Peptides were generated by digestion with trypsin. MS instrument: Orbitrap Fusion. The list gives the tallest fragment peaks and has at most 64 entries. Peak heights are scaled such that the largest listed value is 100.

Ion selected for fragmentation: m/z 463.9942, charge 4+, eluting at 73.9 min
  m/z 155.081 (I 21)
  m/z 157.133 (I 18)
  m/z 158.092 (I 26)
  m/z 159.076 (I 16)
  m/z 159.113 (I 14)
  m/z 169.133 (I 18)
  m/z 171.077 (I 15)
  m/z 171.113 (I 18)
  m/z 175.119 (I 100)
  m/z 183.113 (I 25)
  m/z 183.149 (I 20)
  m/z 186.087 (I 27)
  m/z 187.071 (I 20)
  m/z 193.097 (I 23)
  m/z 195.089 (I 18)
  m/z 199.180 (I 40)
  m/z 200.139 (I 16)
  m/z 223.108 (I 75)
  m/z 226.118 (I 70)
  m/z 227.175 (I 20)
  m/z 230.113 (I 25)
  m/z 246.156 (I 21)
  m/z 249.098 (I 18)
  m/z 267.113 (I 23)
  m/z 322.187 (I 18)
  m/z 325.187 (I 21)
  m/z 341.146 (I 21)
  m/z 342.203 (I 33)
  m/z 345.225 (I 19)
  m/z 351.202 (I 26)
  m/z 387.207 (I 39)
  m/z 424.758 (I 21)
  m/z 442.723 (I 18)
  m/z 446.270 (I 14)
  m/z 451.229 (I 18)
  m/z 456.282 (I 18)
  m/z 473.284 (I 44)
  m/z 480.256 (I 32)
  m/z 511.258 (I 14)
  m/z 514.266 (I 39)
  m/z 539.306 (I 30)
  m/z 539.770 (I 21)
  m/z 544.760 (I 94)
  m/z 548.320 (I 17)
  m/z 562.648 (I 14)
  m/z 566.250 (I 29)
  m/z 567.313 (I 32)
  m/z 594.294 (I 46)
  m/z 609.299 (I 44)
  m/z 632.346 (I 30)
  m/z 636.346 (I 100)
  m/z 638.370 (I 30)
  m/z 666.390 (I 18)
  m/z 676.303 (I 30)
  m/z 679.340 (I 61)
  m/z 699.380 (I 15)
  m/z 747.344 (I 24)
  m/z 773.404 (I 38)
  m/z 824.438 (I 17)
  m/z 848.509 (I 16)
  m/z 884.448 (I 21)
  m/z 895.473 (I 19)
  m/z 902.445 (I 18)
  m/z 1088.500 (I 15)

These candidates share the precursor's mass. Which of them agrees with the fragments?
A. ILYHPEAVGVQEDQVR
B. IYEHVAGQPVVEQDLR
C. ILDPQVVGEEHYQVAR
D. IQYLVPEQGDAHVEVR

Candidate C.

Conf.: confident, 99%
Explained peaks: {"y1-NH3": 158.092, "y1": 175.119, "a2": 199.180, "b2": 227.175, "y2": 246.156, "internal PQV": 325.187, "internal DPQ": 341.146, "b3": 342.203, "y3": 345.225, "y6++": 387.207, "y7-H2O++": 442.723, "y4": 473.284, "y9++": 544.760, "b5": 567.313, "y10++": 594.294, "y5": 636.346, "y6": 773.404, "y7": 902.445}